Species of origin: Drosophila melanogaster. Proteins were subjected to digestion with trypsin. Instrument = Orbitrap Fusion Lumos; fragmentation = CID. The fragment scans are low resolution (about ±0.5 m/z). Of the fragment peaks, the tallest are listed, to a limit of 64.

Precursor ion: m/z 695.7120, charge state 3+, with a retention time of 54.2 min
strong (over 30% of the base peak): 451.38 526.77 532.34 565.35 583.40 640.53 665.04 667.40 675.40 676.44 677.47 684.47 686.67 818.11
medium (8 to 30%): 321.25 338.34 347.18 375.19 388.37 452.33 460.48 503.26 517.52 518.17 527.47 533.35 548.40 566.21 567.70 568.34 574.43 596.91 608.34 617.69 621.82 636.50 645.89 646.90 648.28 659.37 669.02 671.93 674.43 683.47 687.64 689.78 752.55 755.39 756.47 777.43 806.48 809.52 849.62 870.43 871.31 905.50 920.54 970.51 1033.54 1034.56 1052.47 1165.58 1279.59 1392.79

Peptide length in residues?
12 residues in total.

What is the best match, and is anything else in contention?
(tmtpro)-EVDEQM(ox)LNIQNK(tmtpro)
Probability: 99%

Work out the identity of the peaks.
y1: 451.38
y2: 565.35
y3++: 347.18
y4: 806.48
y5: 920.54
y6: 1033.54
y6++: 517.52
b3: 648.28
b4: 777.43
b5: 905.50
b6: 1052.47
b6++: 526.77
b7: 1165.58
b7++: 583.40
b8: 1279.59
b8++: 640.53
b9: 1392.79
b11++: 818.11
y3-H2O: 675.40
b7-H2O++: 574.43
precursor-H2O+++: 689.78
y1 isotope: 452.33
y2 isotope: 566.21
y6 isotope: 1034.56

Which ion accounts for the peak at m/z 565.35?
The annotation at m/z 565.35 is y2, which stands for the last 2 residues (NK), charge 1+.

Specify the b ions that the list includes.
b3, b4, b5, b6, b7, b8, b9 and b11.